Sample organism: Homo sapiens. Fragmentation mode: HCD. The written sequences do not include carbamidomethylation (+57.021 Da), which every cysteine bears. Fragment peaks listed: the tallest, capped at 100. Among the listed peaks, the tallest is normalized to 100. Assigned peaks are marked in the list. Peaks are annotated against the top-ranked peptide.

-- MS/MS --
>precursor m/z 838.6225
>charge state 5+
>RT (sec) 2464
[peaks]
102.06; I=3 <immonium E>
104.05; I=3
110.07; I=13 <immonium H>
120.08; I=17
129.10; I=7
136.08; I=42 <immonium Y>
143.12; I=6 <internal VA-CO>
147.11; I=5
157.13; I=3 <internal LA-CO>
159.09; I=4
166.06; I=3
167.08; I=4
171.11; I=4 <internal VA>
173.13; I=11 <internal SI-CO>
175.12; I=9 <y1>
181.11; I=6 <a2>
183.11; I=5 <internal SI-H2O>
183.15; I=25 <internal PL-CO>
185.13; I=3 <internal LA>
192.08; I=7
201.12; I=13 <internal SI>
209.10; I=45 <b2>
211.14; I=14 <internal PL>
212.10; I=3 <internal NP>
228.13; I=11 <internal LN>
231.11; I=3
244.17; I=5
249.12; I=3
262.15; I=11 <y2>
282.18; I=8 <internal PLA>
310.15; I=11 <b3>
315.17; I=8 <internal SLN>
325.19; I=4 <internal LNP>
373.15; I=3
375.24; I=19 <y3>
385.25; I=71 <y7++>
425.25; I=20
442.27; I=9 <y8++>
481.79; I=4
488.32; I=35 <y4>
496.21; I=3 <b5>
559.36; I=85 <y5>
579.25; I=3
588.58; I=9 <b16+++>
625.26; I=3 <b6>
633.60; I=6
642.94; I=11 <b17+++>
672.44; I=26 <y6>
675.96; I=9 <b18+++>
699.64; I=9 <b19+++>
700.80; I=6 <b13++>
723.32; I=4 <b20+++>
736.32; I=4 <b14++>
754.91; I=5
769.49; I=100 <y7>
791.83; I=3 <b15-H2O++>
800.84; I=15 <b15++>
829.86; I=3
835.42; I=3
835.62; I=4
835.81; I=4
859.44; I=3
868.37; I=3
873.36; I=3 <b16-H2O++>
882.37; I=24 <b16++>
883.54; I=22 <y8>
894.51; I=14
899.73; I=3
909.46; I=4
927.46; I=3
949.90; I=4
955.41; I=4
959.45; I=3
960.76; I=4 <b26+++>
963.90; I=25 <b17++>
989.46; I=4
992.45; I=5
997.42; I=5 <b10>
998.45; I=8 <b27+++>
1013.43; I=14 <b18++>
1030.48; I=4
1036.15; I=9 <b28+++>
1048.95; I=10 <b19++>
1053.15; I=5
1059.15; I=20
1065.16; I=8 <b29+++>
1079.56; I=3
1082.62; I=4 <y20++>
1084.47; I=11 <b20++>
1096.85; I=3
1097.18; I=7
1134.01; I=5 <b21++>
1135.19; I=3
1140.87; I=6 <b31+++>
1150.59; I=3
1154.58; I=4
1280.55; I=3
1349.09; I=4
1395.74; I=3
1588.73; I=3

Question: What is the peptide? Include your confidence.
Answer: AHTGEESVADHHEAEYYVAAVYEHPSILSLNPLALISR (confident, 99%)

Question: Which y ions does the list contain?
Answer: y1, y2, y3, y4, y5, y6, y7, y8 and y20.

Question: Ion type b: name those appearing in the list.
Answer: b2, b3, b5, b6, b10, b13, b14, b15, b16, b17, b18, b19, b20, b21, b26, b27, b28, b29 and b31.